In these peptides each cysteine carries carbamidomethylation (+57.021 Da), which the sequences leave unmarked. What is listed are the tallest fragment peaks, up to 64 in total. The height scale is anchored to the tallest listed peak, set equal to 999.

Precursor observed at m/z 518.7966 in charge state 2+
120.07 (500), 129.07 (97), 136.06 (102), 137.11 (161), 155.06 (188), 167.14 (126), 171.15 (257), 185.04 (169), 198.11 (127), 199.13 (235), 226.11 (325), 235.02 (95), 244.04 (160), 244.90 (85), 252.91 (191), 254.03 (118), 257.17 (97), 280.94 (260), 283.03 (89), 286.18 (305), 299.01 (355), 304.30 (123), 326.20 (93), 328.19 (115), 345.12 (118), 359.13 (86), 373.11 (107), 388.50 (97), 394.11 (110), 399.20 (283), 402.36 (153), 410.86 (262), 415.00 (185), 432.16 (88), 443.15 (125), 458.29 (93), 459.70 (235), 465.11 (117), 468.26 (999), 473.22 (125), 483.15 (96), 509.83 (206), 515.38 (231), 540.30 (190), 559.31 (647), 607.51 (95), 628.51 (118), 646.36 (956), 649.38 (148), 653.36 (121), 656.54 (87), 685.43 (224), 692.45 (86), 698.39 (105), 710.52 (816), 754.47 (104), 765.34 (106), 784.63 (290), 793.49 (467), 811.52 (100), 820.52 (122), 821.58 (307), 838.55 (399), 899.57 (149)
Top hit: TPQGLSNLAK(+8)
Conf.: 0.99
Mass error: -1.7 ppm
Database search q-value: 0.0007
Protein match: EKC/KEOPS complex subunit TP53RK (TP53RK, Q96S44)
Location: 135-144
Precursor neutral mass: 1035.579 Da
Peak identities: 155.06 y1; 226.11 y2; 540.30 y5; 653.36 y6; 710.52 y7; 838.55 y8; 468.26 y9++; 199.13 b2; 698.39 b7; 811.52 b8; 137.11 y1-H2O; 692.45 y7-H2O; 820.52 y8-H2O; 793.49 b8-H2O; 171.15 a2; 299.01 a3; 509.83 precursor-H2O++

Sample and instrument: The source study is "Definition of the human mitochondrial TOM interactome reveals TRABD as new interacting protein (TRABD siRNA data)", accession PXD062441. organism=Homo sapiens. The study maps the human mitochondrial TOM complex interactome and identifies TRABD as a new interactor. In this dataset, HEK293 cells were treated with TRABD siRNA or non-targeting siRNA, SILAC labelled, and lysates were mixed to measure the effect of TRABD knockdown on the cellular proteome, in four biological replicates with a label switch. SILAC-labelled HEK293 Flp-In T-REx cells, siRNA knockdown for 72 h, equal lysate amounts mixed, urea lysis, reduction/alkylation, tryptic in-solution digestion; Vanquish Neo UHPLC coupled to Orbitrap Ascend Tribrid. Sample details: strain: HEK293 Flp-In T-REx; material: whole cell lysate; medium: SILAC DMEM high glucose with 10% dialyzed FBS; time: 72 h after siRNA transfection; silac mix: TRABD siRNA versus non-targeting siRNA. The proteins were cleaved with trypsin. Acquisition details: instrument Orbitrap Ascend, fragmentation HCD. Fragment masses are of low resolution, good to about 0.5 m/z.